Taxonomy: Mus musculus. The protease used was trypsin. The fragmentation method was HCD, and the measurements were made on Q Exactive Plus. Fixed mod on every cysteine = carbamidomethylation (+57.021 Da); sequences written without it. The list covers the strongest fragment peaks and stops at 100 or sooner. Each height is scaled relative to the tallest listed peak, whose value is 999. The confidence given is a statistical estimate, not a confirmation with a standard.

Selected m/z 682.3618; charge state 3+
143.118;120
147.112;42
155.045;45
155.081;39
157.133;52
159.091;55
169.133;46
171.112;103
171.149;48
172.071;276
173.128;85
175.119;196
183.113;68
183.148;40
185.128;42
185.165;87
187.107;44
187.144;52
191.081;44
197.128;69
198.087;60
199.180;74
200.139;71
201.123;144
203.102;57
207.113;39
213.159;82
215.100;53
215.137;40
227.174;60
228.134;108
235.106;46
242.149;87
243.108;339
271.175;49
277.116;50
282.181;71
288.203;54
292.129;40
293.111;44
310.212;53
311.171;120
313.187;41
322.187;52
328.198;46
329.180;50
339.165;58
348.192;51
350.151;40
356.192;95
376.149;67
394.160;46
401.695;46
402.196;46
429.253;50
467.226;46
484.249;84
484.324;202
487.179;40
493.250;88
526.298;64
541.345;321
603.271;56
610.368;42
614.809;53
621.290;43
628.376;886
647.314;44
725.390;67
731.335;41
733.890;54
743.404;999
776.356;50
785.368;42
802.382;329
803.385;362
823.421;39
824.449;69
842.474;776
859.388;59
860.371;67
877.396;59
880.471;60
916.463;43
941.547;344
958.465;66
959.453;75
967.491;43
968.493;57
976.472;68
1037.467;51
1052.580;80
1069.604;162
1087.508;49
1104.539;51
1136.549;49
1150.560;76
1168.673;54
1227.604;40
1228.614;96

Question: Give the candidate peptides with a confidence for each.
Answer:
1) GNALQYETVQVVDSGPVLR [very strong]

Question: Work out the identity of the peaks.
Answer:
175.119	y1
288.203	y2
484.324	y4
541.345	y5
271.175	y5²⁺
628.376	y6
743.404	y7
842.474	y8
941.547	y9
1069.604	y10
1168.673	y11
172.071	b2
243.108	b3
356.192	b4
484.249	b5
647.314	b6
776.356	b7
877.396	b8
976.472	b9
1104.539	b10
610.368	y6-H2O
725.390	y7-H2O
1052.580	y10-NH3
526.298	y10-H2O²⁺
155.045	b2-NH3
339.165	b4-NH3
467.226	b5-NH3
859.388	b8-H2O
860.371	b8-NH3
958.465	b9-H2O
959.453	b9-NH3
1087.508	b10-NH3
328.198	a4
155.081	int. GP
157.133	int. AL-CO
169.133	int. PV-CO
173.128	int. TV-CO
183.113	int. TV-H2O
185.128	int. AL
185.165	int. VL-CO
197.128	int. PV
200.139	int. VQ-CO
201.123	int. TV
213.159	int. VL
228.134	int. VQ
242.149	int. LQ
292.129	int. QY
293.111	int. YE
310.212	int. PVL
311.171	int. TVQ-H2O
313.187	int. ALQ
329.180	int. TVQ
376.149	int. YET-H2O
394.160	int. YET